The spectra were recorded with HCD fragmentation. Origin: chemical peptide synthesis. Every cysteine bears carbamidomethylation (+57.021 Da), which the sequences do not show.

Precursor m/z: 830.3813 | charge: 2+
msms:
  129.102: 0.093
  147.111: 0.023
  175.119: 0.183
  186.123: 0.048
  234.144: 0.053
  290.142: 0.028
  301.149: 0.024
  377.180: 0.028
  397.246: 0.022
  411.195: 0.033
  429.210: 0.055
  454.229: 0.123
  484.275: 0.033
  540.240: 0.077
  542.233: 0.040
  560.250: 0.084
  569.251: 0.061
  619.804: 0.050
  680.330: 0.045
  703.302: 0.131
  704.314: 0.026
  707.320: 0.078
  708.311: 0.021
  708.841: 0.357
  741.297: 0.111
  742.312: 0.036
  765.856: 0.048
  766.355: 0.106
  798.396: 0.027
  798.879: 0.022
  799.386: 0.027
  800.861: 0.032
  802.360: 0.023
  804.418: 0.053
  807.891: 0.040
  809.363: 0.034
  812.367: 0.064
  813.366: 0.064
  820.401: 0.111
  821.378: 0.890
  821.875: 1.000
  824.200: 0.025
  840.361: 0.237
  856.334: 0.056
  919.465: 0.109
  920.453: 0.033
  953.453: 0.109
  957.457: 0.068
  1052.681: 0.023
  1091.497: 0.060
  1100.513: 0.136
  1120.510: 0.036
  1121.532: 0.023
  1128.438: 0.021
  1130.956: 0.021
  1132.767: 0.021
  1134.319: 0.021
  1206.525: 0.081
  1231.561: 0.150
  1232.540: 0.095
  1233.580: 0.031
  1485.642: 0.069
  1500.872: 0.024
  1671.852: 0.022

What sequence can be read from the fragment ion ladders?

The neutral mass of the precursor (m/z 830.3813, 2+) is 1658.748 Da.

From a start of water plus a proton (19.018), the y ions read from the C-terminal end:
y1 175.119: +156.101 = R
y2 290.142: +115.023 = D
y3 377.180: +87.038 = S
y4 540.240: +163.060 = Y
y5 703.302: +163.062 = Y
y6 840.361: +137.059 = H
y7 953.453: +113.092 = L/I
y8 1100.513: +147.060 = F
y9 1231.561: +131.048 = M
Gap between the last y ion and the whole peptide (MH+): 428.19 = a gap of unknown composition

b series | from N-terminus | start H+ (1.007):
b 429.210: +428.203 = a gap of unknown composition
b 560.250: +131.040 = M
b 707.320: +147.070 = F
b 820.401: +113.081 = L/I
b 957.457: +137.056 = H
b 1120.510: +163.053 = Y
b 1485.642: +365.132 = a gap of unknown composition
The last b ion falls 156.10 short of MH+ minus water, which corresponds to R

Combined: (428.203 Da)MFLHYYSDR. These steps give only the mass of each gap. I and L are not distinguished.

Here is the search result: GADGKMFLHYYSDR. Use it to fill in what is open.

428.203 = GADGK (calculated 428.202)
The peptide's calculated mass is 1658.751 Da.

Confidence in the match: near certain
Fragment assignments:
* 175.119 = y1
* 186.123 = internal-GK
* 290.142 = y2
* 301.149 = internal-DGK
* 377.180 = y3
* 411.195 = b5-H2O
* 429.210 = b5
* 540.240 = y4
* 542.233 = b6-H2O
* 560.250 = b6
* 680.330 = y10(2+)
* 703.302 = y5
* 707.320 = b7
* 708.841 = y11(2+)
* 766.355 = y12(2+)
* 820.401 = b8
* 821.378 = precursor-H2O(2+)
* 821.875 = precursor-NH3(2+)
* 840.361 = y6
* 953.453 = y7
* 957.457 = b9
* 1100.513 = y8
* 1120.510 = b10
* 1231.561 = y9
* 1485.642 = b13